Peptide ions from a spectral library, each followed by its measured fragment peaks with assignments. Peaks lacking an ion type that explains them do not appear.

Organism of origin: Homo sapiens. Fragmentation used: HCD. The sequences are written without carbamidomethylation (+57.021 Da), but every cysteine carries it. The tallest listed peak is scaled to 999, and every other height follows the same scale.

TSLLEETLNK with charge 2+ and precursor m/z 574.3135
84.045 59 (E-18 immonium), 84.081 48 (K-17 immonium), 86.097 999 (L/I immonium), 102.055 62 (E immonium), 129.102 210 (y1-18), 130.086 23 (y1-17), 147.113 69 (y1), 161.092 165 (a2), 171.077 72 (b2-18), 173.128 119 (internal-SL-28)
189.087 201 (b2), 197.128 21 (internal-TL-18), 199.180 89 (internal-LL-28), 200.139 53 (internal-LN-28), 201.122 64 (internal-SL), 215.139 73 (internal-TL), 227.176 51 (internal-LL), 228.135 26 (internal-LN), 243.134 27 (internal-LE), 244.131 22 (y2-17)
261.156 146 (y2), 284.160 208 (b3-18), 302.171 85 (b3), 374.241 48 (y3), 475.287 84 (y4), 604.330 84 (y5), 715.359 56 (y6-18), 733.370 213 (y6), 846.456 284 (y7), 959.540 117 (y8)
How sure: 0.99